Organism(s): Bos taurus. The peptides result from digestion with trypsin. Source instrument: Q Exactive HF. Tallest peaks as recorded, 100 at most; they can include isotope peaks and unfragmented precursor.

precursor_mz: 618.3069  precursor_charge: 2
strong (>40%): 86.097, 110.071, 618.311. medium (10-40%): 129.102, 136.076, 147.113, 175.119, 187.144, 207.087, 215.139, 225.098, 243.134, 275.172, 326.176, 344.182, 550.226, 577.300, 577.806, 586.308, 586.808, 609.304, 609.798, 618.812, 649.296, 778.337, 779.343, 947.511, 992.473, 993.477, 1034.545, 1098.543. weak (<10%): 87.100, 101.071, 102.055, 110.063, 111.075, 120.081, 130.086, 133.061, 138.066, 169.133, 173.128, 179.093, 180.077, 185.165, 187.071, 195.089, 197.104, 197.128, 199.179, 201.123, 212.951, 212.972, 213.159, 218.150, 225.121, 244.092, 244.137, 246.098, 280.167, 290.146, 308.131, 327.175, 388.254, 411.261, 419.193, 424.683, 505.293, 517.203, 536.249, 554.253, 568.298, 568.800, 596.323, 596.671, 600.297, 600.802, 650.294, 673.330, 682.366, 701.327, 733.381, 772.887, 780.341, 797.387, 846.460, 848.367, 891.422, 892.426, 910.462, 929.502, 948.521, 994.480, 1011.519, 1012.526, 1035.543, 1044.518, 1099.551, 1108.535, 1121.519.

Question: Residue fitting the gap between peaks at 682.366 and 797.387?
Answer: For a gap of 115.021, the match is aspartate (D), with residue mass 115.027.

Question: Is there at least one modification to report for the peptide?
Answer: Yes. To report: oxidation on M7.

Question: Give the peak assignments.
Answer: 147.113 = y1 +K; 218.150 = y2 +A; 275.172 = y3 +G; 388.254 = y4 +L; 682.366 = y6 +FM(+15.99); 797.387 = y7 +D; 910.462 = y8 +L; 1011.519 = y9 +T; 1098.543 = y10 +S; 225.098 = b2 +HS; 554.253 = b5 +TLD; 701.327 = b6 +F; 848.367 = b7 +M(+15.99); 424.683 = b7++; 129.102 = y1-H2O; 130.086 = y1-NH3; 201.123 = y2-NH3; 1034.545 = y10-CH4SO; 207.087 = b2-H2O; 308.131 = b3-H2O; 536.249 = b5-H2O; 197.104 = a2; 673.330 = a6; 586.308 = p-CH4SO++; 609.304 = p-H2O++; 609.798 = p-NH3++; 618.311 = p++; 187.144 = int. TL-CO; 197.128 = int. TL-H2O; 215.139 = int. TL; 86.097 = imm. L/I; 110.071 = imm. H; 120.081 = imm. F; 87.100 = imm. L/I isotope; 111.075 = imm. H isotope; 586.808 = p-CH4SO++ isotope; 618.812 = p++ isotope; 1012.526 = y9 isotope; 1035.543 = y10-CH4SO isotope; 1099.551 = y10 isotope

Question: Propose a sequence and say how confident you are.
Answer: {"HSTLDFM(+15.99)LGAK": "99%"}

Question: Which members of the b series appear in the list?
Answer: b2, b5, b6 and b7.

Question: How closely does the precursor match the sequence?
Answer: Theoretical m/z 618.3081; mass error -1.9 ppm.